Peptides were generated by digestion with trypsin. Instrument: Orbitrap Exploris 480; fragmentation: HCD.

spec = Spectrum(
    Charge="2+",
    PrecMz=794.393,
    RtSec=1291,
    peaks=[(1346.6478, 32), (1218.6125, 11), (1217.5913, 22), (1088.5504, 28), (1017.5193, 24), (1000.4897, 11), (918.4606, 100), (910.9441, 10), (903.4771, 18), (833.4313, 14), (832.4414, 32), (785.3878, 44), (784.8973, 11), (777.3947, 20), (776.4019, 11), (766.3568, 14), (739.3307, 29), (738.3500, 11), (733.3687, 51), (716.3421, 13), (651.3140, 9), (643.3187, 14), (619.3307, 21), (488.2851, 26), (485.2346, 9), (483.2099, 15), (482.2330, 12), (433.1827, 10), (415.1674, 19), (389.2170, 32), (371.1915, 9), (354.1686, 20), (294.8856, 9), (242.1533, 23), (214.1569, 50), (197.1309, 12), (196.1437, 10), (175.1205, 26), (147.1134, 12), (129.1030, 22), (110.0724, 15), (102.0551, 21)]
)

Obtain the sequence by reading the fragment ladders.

From precursor m/z 794.393 and charge 2+, the neutral mass comes to 1586.771 Da.

y fragments, read from the C-terminus, starting with one water and one proton (19.018):
y1 147.1134: +128.0956 = K
y3 389.2170: +242.1036 = a gap that fits N + Q (order open)
y4 488.2851: +99.0681 = V
y5 619.3307: +131.0456 = M
y6 733.3687: +114.0380 = N
y7 832.4414: +99.0727 = V
y8 903.4771: +71.0357 = A
y9 1017.5193: +114.0422 = N
y10 1088.5504: +71.0311 = A
y11 1217.5913: +129.0409 = E
y12 1346.6478: +129.0565 = E
From the final y ion to the whole peptide (MH+): 241.13 = a gap that fits L/I + Q (order open)

In the b series, reading runs from the N-terminus and begins at a proton (1.007):
b2 242.1533: +241.1460 = a gap that fits L/I + Q (order open)
b3 371.1915: +129.0382 = E

Result: <241.1460>EEANAVNMV<242.1036>K, incomplete where a mass is shown.

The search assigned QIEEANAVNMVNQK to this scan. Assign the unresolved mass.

QI accounts for the 241.1460 gap (calc. 241.143).
NQ accounts for the 242.1036 gap (calc. 242.102).
Whole peptide: calculated 1586.772 Da, measured 1586.771.

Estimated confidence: very likely, 90%
Peak labels: 102.0551 is imm. E, 129.1030 is y1-H2O, 147.1134 is y1, 214.1569 is a2, 242.1533 is b2, 354.1686 is b3-NH3, 371.1915 is b3, 389.2170 is y3, 482.2330 is b4-H2O, 483.2099 is b4-NH3, 488.2851 is y4, 619.3307 is y5, 716.3421 is y6-NH3, 733.3687 is y6, 738.3500 is b7-H2O, 739.3307 is b7-NH3, 785.3878 is p-H2O++, 832.4414 is y7, 903.4771 is y8, 1000.4897 is y9-NH3, 1017.5193 is y9, 1088.5504 is y10, 1217.5913 is y11, 1346.6478 is y12